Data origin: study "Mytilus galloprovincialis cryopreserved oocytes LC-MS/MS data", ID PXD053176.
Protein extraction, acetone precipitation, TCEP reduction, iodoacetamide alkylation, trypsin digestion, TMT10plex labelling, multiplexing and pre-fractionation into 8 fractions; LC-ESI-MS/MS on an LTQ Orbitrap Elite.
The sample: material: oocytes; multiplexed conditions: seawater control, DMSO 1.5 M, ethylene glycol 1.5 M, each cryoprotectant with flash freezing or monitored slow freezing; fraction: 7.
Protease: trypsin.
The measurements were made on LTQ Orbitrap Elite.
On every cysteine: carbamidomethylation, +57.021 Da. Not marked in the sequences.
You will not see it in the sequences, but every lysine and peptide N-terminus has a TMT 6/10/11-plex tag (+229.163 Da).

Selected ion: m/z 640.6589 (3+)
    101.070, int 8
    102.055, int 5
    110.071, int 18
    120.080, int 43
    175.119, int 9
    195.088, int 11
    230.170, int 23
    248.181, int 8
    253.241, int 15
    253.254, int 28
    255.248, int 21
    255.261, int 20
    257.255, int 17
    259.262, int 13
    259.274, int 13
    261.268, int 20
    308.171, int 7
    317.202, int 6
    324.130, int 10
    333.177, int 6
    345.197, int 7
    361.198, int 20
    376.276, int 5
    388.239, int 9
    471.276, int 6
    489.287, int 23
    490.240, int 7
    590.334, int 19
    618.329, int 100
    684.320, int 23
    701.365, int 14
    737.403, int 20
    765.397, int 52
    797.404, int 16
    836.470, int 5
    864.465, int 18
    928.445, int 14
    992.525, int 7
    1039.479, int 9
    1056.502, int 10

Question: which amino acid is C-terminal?
Arginine, i.e. R.

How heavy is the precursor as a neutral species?
Using (m/z − 1.00728) × 3, the mass is 1918.955 Da.

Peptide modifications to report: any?
No, there is none to report.

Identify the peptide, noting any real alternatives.
SATEFVQMLGHEWR (99%)

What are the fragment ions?
101.070 (imm Q); 102.055 (imm E); 110.071 (imm H); 120.080 (imm F); 175.119 (y1); 195.088 (GH internal); 230.170 (cleaved tag); 308.171 (LGH internal); 317.202 (b1); 324.130 (GHE internal); 361.198 (y2); 388.239 (b2); 471.276 (b3-H2O); 489.287 (b3); 490.240 (y3); 590.334 (a4); 618.329 (b4); 684.320 (y5); 737.403 (a5); 765.397 (b5); 797.404 (y6); 836.470 (a6); 864.465 (b6); 928.445 (y7); 992.525 (b7); 1039.479 (y8-NH3); 1056.502 (y8)